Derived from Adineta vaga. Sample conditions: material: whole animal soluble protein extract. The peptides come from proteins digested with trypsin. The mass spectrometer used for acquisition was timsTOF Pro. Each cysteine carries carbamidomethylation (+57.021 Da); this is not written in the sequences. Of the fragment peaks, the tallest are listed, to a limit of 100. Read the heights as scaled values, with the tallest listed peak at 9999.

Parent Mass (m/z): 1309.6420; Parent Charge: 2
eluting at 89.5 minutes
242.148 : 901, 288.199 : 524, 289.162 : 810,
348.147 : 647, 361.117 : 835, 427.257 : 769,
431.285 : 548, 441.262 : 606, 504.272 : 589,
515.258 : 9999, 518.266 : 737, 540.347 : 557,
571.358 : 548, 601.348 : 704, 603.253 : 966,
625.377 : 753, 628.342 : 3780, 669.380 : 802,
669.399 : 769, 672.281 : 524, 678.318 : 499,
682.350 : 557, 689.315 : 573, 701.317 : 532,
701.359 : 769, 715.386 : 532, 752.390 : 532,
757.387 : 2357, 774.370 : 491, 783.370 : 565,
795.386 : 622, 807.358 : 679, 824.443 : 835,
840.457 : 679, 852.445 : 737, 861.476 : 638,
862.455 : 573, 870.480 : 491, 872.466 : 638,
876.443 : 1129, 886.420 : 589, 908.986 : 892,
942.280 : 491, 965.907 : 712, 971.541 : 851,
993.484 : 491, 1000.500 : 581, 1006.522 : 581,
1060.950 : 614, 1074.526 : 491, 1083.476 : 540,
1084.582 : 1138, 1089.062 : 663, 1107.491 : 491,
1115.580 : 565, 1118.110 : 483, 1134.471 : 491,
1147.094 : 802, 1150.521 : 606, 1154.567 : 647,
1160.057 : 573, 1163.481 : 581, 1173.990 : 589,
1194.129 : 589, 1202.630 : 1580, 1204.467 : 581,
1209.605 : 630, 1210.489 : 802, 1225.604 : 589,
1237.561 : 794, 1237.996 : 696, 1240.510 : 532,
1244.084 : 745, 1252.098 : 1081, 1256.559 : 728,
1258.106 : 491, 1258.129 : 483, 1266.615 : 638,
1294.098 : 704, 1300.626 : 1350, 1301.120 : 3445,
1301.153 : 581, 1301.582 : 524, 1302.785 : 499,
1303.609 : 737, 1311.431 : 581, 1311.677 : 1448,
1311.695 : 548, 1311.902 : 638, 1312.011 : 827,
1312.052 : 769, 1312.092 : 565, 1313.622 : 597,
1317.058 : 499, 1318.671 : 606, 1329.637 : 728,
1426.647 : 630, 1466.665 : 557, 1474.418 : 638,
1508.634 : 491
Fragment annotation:
y2 +NR: 289.162
y4 +PE: 515.258
y5 +L: 628.342
y6 +E: 757.387
y7 +L: 870.480
y9 +N[+0.9840]V: 1084.582
y11 +LN: 1311.695
y21++: 1209.605
b4: 427.257
b5 +I: 540.347
b6 +E: 669.380
y7-H2O: 852.445
parent-H2O++: 1300.626
parent-NH3++: 1301.120
Peptide: EALLIEYCNGGSLNN[+0.9840]VLELPENR
Assignment confidence: 0.75
Alternative assignments: EALLIEYCNGGSLN[+0.9840]NVLELPENR, 0.10; EALLIEYCN[+0.9840]GGSLNNVLELPENR, 0.10
Measured neutral mass: 2617.269 Da